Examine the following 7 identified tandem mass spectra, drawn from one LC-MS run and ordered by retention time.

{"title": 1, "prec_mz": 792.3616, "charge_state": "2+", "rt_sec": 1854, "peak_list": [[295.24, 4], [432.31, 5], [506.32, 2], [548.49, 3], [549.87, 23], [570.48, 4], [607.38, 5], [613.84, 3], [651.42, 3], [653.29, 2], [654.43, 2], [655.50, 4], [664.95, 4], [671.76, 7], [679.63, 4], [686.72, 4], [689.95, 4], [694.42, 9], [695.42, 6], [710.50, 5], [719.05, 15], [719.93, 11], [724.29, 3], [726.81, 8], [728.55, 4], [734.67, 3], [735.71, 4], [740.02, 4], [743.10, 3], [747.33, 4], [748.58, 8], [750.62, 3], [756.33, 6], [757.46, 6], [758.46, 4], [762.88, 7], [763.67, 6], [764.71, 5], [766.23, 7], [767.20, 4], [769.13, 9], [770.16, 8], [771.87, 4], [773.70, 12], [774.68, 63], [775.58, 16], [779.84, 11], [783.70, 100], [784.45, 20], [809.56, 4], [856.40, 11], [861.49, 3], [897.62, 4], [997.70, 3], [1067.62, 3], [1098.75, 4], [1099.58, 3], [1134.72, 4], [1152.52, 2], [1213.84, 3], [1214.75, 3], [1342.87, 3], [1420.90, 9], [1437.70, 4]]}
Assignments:
| m/z | ion |
|---|---|
| 432.31 | y3 |
| 549.87 | y9²⁺ |
| 570.48 | b5-NH3 |
| 607.38 | y10²⁺ |
| 694.42 | y5 |
| 728.55 | y12²⁺ |
| 757.46 | b7-H2O |
| 783.70 | precursor-H2O²⁺ |
| 809.56 | y6 |
| 997.70 | y8 |
| 1098.75 | y9 |
| 1099.58 | y9 13C |
| 1152.52 | b10 |
Top hit: QIEDTTSDFDREK (99%)
From protein: Chaperonin GroEL (groEL, A0A1M5YVS5); Order not fixed by the main ion series: I2-E3, T6-S7, F9-D10, R11-K13

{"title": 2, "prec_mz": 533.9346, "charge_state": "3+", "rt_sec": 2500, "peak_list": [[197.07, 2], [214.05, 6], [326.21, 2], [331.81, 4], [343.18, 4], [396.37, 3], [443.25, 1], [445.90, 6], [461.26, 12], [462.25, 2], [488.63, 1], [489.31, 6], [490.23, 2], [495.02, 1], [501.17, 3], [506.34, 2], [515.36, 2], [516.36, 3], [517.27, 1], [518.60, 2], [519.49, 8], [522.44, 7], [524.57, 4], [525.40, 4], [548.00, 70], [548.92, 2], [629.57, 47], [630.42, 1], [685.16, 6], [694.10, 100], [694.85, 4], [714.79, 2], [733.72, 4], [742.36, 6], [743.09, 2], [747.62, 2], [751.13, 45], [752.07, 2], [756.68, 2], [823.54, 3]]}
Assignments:
| m/z | ion |
|---|---|
| 214.05 | b2 |
| 331.81 | y5²⁺ |
| 343.18 | b3 |
| 445.90 | y7²⁺ |
| 519.49 | y8²⁺ |
| 548.00 | y9²⁺ |
| 629.57 | y10²⁺ |
| 694.10 | y11²⁺ |
| 751.13 | y12²⁺ |
Top hit: VNEYGFVEAPYRR (99%)
From protein: DNA-directed RNA polymerase subunit beta (rpoB, A0A1M5ZRY5); Order not fixed by the main ion series: V7-E8, A9-R13

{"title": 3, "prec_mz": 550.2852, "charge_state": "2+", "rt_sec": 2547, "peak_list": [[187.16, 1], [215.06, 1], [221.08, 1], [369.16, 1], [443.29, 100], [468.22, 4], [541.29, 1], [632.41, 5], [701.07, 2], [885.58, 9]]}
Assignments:
| m/z | ion |
|---|---|
| 187.16 | a2 |
| 215.06 | b2 |
| 369.16 | b4 |
| 443.29 | y9²⁺ |
| 468.22 | b5 |
| 632.41 | y6 |
| 885.58 | y9 |
Top hit: DVPGVGDEALK (90%)
From protein: DNA-directed RNA polymerase subunit beta (rpoB, A0A1M5ZRY5); Order not fixed by the main ion series: D1-V2, P3-G4, G6-K11

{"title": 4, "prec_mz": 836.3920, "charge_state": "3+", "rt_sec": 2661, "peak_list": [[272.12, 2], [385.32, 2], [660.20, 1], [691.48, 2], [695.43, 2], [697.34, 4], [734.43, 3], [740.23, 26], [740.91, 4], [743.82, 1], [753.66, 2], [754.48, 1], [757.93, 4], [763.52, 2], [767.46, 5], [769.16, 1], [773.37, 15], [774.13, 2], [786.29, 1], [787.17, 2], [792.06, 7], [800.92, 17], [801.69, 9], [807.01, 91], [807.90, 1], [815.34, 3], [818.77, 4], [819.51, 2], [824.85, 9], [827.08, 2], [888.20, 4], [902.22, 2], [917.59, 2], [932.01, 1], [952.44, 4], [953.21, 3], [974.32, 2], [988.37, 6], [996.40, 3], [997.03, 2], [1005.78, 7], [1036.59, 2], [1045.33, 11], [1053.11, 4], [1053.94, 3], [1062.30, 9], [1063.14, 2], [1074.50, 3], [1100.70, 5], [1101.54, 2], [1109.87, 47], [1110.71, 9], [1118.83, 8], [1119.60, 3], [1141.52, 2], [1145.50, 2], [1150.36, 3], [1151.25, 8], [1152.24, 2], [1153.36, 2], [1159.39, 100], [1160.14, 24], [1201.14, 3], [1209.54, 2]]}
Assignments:
| m/z | ion |
|---|---|
| 740.23 | b20³⁺ or y20-H2O³⁺ |
| 773.37 | b21³⁺ |
| 800.92 | b22-H2O³⁺ |
| 807.01 | b22³⁺ |
| 818.77 | y15²⁺ |
| 888.20 | b16²⁺ |
| 952.44 | b17²⁺ |
| 996.40 | y18-H2O²⁺ |
| 1045.33 | b19²⁺ |
| 1053.11 | y19-H2O²⁺ |
| 1062.30 | y19²⁺ |
| 1109.87 | b20²⁺ |
| 1118.83 | y20²⁺ |
| 1159.39 | b21²⁺ |
Top hit: TGILIEDENDKKESSDEANEVTA (99%)
From protein: Queuosine precursor transporter (SAMN02745229_03957, A0A1M6FRA0); Order not fixed by the main ion series: T1-I3, I5-E8, N9-D16, A18-N19

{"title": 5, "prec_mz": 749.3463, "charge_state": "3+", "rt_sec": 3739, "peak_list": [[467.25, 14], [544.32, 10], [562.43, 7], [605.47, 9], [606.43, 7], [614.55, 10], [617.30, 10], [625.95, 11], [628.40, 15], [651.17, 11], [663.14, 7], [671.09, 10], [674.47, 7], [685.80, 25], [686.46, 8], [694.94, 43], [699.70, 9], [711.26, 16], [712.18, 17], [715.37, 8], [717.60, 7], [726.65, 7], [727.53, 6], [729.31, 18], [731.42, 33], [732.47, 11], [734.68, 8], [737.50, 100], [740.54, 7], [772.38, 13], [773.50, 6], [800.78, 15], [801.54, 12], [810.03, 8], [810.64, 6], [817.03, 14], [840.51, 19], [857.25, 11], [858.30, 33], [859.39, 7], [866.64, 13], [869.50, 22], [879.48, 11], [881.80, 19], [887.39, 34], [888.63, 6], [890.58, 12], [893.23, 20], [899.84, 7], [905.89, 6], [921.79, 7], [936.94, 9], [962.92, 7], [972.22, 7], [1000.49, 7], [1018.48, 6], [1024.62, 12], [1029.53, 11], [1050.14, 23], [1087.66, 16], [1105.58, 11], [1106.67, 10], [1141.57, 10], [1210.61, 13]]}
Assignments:
| m/z | ion |
|---|---|
| 467.25 | y3 |
| 562.43 | b12-H2O²⁺ |
| 628.40 | b7 |
| 694.94 | y12²⁺ |
| 715.37 | y5 |
| 737.50 | b15²⁺ |
| 772.38 | y6 |
| 773.50 | y6 13C |
| 810.03 | y14²⁺ |
| 817.03 | b17²⁺ |
| 840.51 | b9-H2O |
| 858.30 | b9 |
| 859.39 | b9 13C |
| 866.64 | y15²⁺ |
| 887.39 | y7 |
| 890.58 | b18²⁺ |
| 962.92 | b19-H2O²⁺ |
| 1000.49 | y8-H2O |
| 1018.48 | y8 |
| 1105.58 | y9 |
| 1141.57 | b12 |
| 1210.61 | b13-H2O |
Top hit: VADGTALTEPSVSMDGTFYER (99%)
From protein: MBG domain-containing protein (SAMN02745229_04142, A0A1M6GV77); Order not fixed by the main ion series: V1-A6, T8-E9, P10-V12, Y19-R21

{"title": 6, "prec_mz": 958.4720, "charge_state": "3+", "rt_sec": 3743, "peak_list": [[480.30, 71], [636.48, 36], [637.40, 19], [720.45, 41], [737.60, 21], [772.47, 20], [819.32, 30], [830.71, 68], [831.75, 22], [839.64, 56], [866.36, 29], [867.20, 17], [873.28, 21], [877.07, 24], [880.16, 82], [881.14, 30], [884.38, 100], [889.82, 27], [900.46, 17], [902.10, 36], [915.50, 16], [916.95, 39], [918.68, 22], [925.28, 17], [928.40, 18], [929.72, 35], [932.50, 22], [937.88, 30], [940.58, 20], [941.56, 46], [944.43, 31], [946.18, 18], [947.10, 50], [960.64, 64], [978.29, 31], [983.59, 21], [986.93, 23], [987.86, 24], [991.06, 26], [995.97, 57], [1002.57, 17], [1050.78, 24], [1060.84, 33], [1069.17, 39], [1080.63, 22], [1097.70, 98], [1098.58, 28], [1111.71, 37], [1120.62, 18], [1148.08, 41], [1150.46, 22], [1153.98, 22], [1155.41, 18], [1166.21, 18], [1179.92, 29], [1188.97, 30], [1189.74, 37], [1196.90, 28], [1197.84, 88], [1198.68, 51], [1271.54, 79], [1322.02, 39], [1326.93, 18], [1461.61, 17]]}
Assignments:
| m/z | ion |
|---|---|
| 480.30 | y4 |
| 636.48 | y6 |
| 637.40 | y6 13C |
| 720.45 | b7 |
| 737.60 | y7 |
| 839.64 | b16²⁺ |
| 880.16 | b17-H2O²⁺ |
| 946.18 | b18²⁺ |
| 983.59 | y9 |
| 995.97 | b19²⁺ |
| 1069.17 | b20²⁺ |
| 1080.63 | y10-NH3 |
| 1097.70 | y10 |
| 1098.58 | y10 13C |
| 1148.08 | b22²⁺ |
| 1197.84 | b23²⁺ |
| 1271.54 | b24²⁺ |
| 1322.02 | b25²⁺ |
Top hit: AGLEGYEVGKNTELDTVNVM[+15.9949]TGVFTGR (99%)
From protein: Phosphoenolpyruvate carboxykinase (ATP) (pckA, A0A1M6AEM9); Order not fixed by the main ion series: A1-E7, V8-T16, G26-R27

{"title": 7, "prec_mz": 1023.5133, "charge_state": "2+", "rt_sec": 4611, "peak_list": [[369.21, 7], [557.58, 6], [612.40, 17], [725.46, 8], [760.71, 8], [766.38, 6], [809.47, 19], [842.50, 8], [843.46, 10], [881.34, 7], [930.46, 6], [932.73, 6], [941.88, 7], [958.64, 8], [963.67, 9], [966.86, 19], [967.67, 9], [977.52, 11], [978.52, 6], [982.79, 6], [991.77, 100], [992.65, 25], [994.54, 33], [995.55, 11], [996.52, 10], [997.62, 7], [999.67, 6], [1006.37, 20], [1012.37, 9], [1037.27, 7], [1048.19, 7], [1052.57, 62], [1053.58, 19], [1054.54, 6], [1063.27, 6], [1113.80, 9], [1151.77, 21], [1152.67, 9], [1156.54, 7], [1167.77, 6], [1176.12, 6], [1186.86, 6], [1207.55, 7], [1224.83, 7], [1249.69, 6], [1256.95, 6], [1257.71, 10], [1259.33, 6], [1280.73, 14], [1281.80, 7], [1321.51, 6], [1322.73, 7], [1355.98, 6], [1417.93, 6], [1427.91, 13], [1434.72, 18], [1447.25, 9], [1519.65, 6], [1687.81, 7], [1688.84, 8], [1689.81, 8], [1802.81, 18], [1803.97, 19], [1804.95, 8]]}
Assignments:
| m/z | ion |
|---|---|
| 612.40 | y6 |
| 725.46 | y7 |
| 766.38 | b6 |
| 977.52 | b8-NH3 |
| 978.52 | b8-NH3 13C |
| 994.54 | b8 |
| 995.55 | b8 13C |
| 1052.57 | y10 |
| 1053.58 | y10 13C |
| 1151.77 | y11 |
| 1152.67 | y11 13C |
| 1280.73 | y12 |
| 1281.80 | y12 13C |
| 1427.91 | y13 |
| 1434.72 | b12 |
| 1687.81 | b15 |
| 1688.84 | y15 |
| 1689.81 | y15 13C |
| 1802.81 | b16 |
| 1803.97 | b16 13C |
Top hit: IPM[+15.9949]FNFEVPTELPGVDPK (99%)
From protein: Phosphoenolpyruvate carboxykinase (ATP) (pckA, A0A1M6AEM9); Order not fixed by the main ion series: I1-M3, F4-N5, P9-E11, P13-V15, P17-K18

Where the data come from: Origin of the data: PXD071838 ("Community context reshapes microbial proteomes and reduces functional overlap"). Seven gut bacterial species were grown in YCFA medium with wheat straw fiber or fructose as single cultures, pairwise cultures and four-member consortia to test how community partners reshape each species' proteome. Cell pellets and culture supernatants were profiled by GeLC-MS/MS or fractionated shotgun proteomics. The sample was digested using trypsin. The experiment used CID for fragmentation. Fragment masses are of low resolution, good to about 0.5 m/z.